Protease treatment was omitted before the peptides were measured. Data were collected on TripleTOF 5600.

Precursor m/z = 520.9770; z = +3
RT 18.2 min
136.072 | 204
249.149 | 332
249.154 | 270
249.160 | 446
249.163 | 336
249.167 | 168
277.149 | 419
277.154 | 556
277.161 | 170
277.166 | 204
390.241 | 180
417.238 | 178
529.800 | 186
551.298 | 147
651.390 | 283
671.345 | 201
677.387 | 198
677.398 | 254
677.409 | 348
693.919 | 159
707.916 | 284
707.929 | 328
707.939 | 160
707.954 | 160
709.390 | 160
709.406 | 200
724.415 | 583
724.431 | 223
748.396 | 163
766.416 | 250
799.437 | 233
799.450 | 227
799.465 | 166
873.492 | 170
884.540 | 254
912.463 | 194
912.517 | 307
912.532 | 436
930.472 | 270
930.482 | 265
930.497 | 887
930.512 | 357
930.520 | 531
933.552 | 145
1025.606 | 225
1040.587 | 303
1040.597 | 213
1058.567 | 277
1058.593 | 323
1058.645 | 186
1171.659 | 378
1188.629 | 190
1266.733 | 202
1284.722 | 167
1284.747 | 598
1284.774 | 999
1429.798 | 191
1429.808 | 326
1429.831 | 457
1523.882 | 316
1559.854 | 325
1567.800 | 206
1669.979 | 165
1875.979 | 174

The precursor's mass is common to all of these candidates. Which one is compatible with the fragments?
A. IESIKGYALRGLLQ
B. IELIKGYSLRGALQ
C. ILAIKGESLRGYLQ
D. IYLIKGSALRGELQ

Selected: D, IYLIKGSALRGELQ. Matched b and y ion counts: 5 for A, 3 for B, 3 for C and 11 for D.

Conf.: very strong, 99%
Ions assigned: y12 (1284.774), y9 (930.497), y13++ (724.415), b2 (277.154), a2 (249.160), y11 (1171.659), b13++ (707.929), y13-H2O (1429.808), y10 (1058.593), y10-H2O (1040.587), b12++ (651.390), y12-H2O (1266.733), y9-H2O (912.463), y10++ (529.800), b3 (390.241), y8 (873.492), b12-NH3 (1284.722)